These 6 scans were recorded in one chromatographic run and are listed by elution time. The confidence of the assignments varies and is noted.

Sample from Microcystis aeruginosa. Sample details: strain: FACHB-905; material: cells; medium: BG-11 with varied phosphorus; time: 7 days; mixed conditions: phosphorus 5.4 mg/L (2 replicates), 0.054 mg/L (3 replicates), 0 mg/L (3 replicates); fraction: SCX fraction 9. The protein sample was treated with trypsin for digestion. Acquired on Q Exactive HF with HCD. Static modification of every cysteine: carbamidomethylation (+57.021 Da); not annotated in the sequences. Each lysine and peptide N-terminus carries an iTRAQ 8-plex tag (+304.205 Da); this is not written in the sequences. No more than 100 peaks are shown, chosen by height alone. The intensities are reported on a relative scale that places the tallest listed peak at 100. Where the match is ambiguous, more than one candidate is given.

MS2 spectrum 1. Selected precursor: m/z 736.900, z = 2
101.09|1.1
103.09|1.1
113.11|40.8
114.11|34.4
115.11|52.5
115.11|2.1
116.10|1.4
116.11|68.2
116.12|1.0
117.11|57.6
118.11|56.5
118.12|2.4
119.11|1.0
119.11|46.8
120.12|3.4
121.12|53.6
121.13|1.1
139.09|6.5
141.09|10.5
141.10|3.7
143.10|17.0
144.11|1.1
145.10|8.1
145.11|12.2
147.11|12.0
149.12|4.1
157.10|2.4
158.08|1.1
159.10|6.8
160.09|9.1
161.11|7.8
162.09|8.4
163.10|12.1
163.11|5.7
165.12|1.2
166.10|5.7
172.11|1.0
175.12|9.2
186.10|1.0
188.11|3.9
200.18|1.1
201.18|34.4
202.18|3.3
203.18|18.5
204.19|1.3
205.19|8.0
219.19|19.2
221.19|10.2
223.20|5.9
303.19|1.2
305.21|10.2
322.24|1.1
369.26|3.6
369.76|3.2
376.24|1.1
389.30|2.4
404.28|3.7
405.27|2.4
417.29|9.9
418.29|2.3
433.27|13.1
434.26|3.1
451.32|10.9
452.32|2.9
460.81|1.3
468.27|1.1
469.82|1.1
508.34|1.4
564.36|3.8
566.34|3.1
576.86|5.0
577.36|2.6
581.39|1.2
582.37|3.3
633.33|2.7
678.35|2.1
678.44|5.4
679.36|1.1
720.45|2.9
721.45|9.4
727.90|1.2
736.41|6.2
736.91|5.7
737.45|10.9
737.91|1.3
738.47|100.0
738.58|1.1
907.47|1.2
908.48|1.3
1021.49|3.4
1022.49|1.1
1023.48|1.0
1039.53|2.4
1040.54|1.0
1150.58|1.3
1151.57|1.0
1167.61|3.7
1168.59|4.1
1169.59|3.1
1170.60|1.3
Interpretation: QMNLDDK as its M+1 isotope, 0.60 or another sequence or form, 0.40
Identified fragments: 451.32 [y1] | 566.34 [y2] | 908.48 [y5] | 1039.53 [y6] | 433.27 [b1] | 678.35 [b3] | 1021.49 [b6] | 405.27 [a1] | 305.21 [tag ion] | 113.11 [reporter] | 114.11 [reporter] | 115.11 [reporter] | 115.11 [reporter] | 116.10 [reporter] | 116.11 [reporter] | 116.12 [reporter] | 117.11 [reporter] | 118.11 [reporter] | 118.12 [reporter] | 119.11 [reporter] | 119.11 [reporter] | 120.12 [reporter] | 121.12 [reporter] | 452.32 [y1 iso1] | 1022.49 [b6 iso1] | 1023.48 [b6 iso2] | 1040.54 [y6 iso1]

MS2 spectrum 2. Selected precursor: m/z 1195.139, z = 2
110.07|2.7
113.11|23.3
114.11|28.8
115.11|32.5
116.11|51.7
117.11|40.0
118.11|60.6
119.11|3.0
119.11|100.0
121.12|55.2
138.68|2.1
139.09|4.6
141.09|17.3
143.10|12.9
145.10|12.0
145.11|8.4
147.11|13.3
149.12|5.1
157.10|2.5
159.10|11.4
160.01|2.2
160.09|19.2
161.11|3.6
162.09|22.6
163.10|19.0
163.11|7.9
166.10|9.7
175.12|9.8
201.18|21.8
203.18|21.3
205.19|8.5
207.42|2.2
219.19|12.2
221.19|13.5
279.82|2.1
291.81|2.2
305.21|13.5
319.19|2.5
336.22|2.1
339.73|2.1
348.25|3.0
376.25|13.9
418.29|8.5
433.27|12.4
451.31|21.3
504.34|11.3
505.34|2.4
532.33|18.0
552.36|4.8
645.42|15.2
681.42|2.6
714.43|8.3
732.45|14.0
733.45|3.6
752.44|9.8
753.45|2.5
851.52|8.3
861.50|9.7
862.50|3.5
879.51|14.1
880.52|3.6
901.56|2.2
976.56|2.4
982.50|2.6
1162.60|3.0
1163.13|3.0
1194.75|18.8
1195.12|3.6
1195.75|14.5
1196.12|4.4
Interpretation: AGVLSFPAM[Oxidation]NVNDAETK as its M+1 isotope, 0.95
Identified fragments: 451.31 [y1] | 552.36 [y2] | 752.44 [y4] | 376.25 [b1] | 433.27 [b2] | 532.33 [b3] | 645.42 [b4] | 732.45 [b5] | 879.51 [b6] | 976.56 [b7] | 714.43 [b5-H2O] | 861.50 [b6-H2O] | 348.25 [a1] | 504.34 [a3] | 851.52 [a6] | 305.21 [tag ion] | 113.11 [reporter] | 114.11 [reporter] | 115.11 [reporter] | 116.11 [reporter] | 117.11 [reporter] | 118.11 [reporter] | 119.11 [reporter] | 119.11 [reporter] | 121.12 [reporter] | 505.34 [a3 iso1] | 733.45 [b5 iso1] | 862.50 [b6-H2O iso1] | 880.52 [b6 iso1]

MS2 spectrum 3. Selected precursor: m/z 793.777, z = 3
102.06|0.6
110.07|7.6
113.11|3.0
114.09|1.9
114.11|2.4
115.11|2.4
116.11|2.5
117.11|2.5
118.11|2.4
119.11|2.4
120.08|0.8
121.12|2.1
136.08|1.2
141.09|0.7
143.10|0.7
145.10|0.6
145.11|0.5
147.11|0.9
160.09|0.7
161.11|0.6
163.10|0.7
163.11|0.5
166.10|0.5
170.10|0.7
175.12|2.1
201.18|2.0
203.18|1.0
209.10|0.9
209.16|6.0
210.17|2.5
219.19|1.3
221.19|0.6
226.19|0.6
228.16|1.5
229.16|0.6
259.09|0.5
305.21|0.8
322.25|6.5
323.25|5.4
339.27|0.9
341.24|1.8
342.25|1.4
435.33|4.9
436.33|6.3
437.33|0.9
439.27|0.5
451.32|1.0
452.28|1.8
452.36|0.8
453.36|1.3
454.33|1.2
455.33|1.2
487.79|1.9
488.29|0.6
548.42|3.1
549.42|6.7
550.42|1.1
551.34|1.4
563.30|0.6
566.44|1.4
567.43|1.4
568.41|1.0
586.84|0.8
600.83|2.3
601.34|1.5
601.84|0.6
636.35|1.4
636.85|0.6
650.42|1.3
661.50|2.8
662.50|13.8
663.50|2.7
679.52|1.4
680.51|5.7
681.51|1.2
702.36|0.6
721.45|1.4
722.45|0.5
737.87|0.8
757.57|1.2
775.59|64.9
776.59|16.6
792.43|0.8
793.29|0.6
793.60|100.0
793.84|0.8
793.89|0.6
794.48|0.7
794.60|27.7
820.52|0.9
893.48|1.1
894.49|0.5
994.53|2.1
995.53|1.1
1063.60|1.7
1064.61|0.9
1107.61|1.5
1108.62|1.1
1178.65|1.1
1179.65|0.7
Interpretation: FVVAVGGEHAITTGVVQAYR as its M+1 isotope, 0.99
Identified fragments: 175.12 [y1] | 636.35 [y5] | 893.48 [y8] | 994.53 [y9] | 1107.61 [y10] | 1178.65 [y11] | 452.28 [b1] | 551.34 [b2] | 650.42 [b3] | 721.45 [b4] | 820.52 [b5] | 1063.60 [b8] | 600.83 [b9^2] | 102.06 [immonium E] | 110.07 [immonium H] | 136.08 [immonium Y] | 113.11 [reporter] | 114.11 [reporter] | 115.11 [reporter] | 116.11 [reporter] | 117.11 [reporter] | 118.11 [reporter] | 119.11 [reporter] | 121.12 [reporter] | 601.34 [b9^2 iso1] | 601.84 [b9^2 iso2] | 722.45 [b4 iso1] | 894.49 [y8 iso1] | 995.53 [y9 iso1] | 1064.61 [b8 iso1] | 1108.62 [y10 iso1] | 1179.65 [y11 iso1]

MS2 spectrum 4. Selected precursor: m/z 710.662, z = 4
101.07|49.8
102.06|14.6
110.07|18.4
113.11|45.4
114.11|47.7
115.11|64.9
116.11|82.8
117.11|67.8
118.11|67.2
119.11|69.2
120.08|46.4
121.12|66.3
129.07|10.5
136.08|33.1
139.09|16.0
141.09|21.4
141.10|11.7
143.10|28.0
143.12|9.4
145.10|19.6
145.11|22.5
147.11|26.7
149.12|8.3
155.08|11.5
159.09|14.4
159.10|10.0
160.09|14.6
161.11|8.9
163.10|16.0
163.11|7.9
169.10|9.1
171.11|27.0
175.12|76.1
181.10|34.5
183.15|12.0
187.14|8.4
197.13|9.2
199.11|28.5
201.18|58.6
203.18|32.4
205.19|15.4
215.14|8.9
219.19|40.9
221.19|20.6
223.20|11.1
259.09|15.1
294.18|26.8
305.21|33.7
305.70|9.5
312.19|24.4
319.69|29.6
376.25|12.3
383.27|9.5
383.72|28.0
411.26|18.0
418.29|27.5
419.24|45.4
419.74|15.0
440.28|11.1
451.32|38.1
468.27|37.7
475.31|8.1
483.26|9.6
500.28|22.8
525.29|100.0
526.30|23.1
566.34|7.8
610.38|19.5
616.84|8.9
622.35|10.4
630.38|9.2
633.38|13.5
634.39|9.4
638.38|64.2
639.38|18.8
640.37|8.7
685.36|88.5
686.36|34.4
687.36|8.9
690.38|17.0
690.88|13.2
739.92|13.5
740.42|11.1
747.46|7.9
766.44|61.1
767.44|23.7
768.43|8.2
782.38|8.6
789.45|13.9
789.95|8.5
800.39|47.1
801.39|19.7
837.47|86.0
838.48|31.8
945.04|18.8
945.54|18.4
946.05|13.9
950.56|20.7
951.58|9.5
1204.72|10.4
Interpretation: YGIQALPTLVVFKN[Deamidated]GQPIDR as its M+1 isotope, 0.90
Identified fragments: 175.12 [y1] | 500.28 [y4] | 685.36 [y6] | 800.39 [y7] | 616.84 [y8^2] | 690.38 [y9^2] | 739.92 [y10^2] | 789.45 [y11^2] | 945.04 [y14^2] | 468.27 [b1] | 525.29 [b2] | 638.38 [b3] | 766.44 [b4] | 837.47 [b5] | 950.56 [b6] | 483.26 [y4-NH3] | 782.38 [y7-H2O] | 440.28 [a1] | 610.38 [a3] | 294.18 [internal LPT-H2O] | 312.19 [internal LPT] | 411.26 [internal PTLV] | 101.07 [immonium Q] | 136.08 [immonium Y] | 305.21 [tag ion] | 113.11 [reporter] | 114.11 [reporter] | 115.11 [reporter] | 116.11 [reporter] | 117.11 [reporter] | 118.11 [reporter] | 119.11 [reporter] | 121.12 [reporter] | 526.30 [b2 iso1] | 639.38 [b3 iso1] | 686.36 [y6 iso1] | 687.36 [y6 iso2] | 690.88 [y9^2 iso1] | 740.42 [y10^2 iso1] | 767.44 [b4 iso1] | 789.95 [y11^2 iso1] | 801.39 [y7 iso1] | 838.48 [b5 iso1] | 945.54 [y14^2 iso1] | 946.05 [y14^2 iso2]

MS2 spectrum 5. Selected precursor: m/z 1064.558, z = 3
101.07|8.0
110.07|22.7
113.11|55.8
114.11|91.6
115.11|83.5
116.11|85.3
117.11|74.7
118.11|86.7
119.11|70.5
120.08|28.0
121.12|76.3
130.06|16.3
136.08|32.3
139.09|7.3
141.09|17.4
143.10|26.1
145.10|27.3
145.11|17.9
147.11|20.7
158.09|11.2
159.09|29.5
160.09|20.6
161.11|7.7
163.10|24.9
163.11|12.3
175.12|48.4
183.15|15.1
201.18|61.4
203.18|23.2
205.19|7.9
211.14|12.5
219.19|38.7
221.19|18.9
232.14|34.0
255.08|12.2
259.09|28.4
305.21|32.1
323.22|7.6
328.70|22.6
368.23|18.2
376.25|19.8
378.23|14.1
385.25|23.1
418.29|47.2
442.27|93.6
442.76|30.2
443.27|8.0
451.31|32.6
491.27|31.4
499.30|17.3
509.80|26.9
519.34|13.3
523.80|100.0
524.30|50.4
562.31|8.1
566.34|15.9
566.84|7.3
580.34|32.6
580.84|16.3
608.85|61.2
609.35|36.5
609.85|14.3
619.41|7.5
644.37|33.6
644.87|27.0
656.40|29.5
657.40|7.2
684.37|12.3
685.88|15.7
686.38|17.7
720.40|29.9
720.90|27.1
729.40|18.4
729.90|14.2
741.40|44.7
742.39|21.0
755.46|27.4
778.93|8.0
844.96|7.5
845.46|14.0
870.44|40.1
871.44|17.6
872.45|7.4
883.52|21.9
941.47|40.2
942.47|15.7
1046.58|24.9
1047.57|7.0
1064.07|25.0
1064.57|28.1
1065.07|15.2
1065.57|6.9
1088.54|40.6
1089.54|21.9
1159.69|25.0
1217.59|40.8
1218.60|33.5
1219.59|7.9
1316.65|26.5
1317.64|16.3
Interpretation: LTHVQYIGATSVNWVEFAEGGQNPIR as its M+1 isotope, 0.98
Identified fragments: 175.12 [y1] | 385.25 [y3] | 499.30 [y4] | 684.37 [y6] | 741.40 [y7] | 870.44 [y8] | 941.47 [y9] | 1088.54 [y10] | 1217.59 [y11] | 1316.65 [y12] | 418.29 [b1] | 519.34 [b2] | 656.40 [b3] | 328.70 [b3^2] | 755.46 [b4] | 378.23 [b4^2] | 883.52 [b5] | 442.27 [b5^2] | 1046.58 [b6] | 523.80 [b6^2] | 1159.69 [b7] | 580.34 [b7^2] | 608.85 [b8^2] | 644.37 [b9^2] | 844.96 [b13^2] | 158.09 [y1-NH3] | 368.23 [y3-NH3] | 685.88 [b10-H2O^2] | 686.38 [b10-NH3^2] | 729.40 [b11-H2O^2] | 778.93 [b12-H2O^2] | 183.15 [internal PI-CO] | 211.14 [internal PI] | 101.07 [immonium Q] | 110.07 [immonium H] | 136.08 [immonium Y] | 159.09 [immonium W] | 305.21 [tag ion] | 113.11 [reporter] | 114.11 [reporter] | 115.11 [reporter] | 116.11 [reporter] | 117.11 [reporter] | 118.11 [reporter] | 119.11 [reporter] | 121.12 [reporter] | 442.76 [b5^2 iso1] | 443.27 [b5^2 iso2] | 524.30 [b6^2 iso1] | 580.84 [b7^2 iso1] | 609.35 [b8^2 iso1] | 609.85 [b8^2 iso2] | 644.87 [b9^2 iso1] | 657.40 [b3 iso1] | 729.90 [b11-H2O^2 iso1] | 845.46 [b13^2 iso1] | 871.44 [y8 iso1] | 942.47 [y9 iso1] | 1089.54 [y10 iso1] | 1218.60 [y11 iso1] | 1219.59 [y11 iso2]

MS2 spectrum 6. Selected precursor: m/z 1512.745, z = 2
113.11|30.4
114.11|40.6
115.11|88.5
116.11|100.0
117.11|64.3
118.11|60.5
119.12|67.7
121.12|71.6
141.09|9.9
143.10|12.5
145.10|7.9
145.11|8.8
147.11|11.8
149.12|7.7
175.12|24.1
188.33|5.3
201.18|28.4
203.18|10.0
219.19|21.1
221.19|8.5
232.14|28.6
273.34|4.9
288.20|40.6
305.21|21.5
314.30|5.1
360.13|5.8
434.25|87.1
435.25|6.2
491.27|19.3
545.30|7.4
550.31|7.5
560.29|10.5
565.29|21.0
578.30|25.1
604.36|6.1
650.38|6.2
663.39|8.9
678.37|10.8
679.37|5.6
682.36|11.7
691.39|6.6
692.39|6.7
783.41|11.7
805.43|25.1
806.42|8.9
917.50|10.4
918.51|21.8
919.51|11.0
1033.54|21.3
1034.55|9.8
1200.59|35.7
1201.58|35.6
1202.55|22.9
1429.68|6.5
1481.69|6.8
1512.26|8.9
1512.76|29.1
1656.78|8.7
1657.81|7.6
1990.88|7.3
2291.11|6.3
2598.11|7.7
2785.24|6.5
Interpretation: EGSLNLDFADDIIDSACVTHAGEIR as its M+2 isotope, 0.99
Identified fragments: 175.12 [y1] | 288.20 [y2] | 545.30 [y5] | 682.36 [y6] | 783.41 [y7] | 1200.59 [y11] | 1656.78 [y15] | 434.25 [b1] | 491.27 [b2] | 578.30 [b3] | 691.39 [b4] | 805.43 [b5] | 918.51 [b6] | 1033.54 [b7] | 1481.69 [b11] | 560.29 [b3-H2O] | 550.31 [a3] | 663.39 [a4] | 113.11 [reporter] | 114.11 [reporter] | 115.11 [reporter] | 116.11 [reporter] | 117.11 [reporter] | 118.11 [reporter] | 119.12 [reporter] | 121.12 [reporter] | 435.25 [b1 iso1] | 692.39 [b4 iso1] | 919.51 [b6 iso1] | 1034.55 [b7 iso1]